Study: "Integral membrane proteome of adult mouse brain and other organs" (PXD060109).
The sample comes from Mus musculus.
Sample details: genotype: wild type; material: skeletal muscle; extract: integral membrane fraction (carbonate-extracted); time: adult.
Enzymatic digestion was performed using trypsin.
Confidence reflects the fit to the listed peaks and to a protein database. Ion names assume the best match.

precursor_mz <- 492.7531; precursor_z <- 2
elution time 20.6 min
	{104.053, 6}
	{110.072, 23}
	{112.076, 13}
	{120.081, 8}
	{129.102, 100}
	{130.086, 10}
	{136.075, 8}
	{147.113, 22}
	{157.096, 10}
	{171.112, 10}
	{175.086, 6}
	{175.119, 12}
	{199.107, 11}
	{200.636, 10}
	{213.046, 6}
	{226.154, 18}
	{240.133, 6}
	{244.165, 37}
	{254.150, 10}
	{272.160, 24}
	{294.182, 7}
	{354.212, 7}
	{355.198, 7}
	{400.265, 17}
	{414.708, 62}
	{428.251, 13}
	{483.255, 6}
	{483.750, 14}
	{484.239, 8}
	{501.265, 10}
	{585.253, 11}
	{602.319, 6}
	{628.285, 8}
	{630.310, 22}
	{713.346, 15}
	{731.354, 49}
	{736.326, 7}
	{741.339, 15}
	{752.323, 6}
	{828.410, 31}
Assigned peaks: y1 = 147.113, y2 = 244.165, y4 = 501.265, y5 = 630.310, y6 = 731.354, y7 = 828.410, y7++ = 414.708, b1 = 157.096, b2 = 254.150, b3 = 355.198, b4 = 484.239, b6 = 741.339, y1-NH3 = 130.086, y3-H2O = 354.212, y4-H2O = 483.255, y6-H2O = 713.346, a1 = 129.102, a2 = 226.154, precursor-H2O++ = 483.750, int(PT-CO) = 171.112, int(PT) = 199.107, int(PTEEQ) = 585.253
Suggested sequence: (+27.99)-KPTEEQPK
Match confidence: 70%
Also possible: K(+27.99)PTEEQPK - 20%
Organism: Mus musculus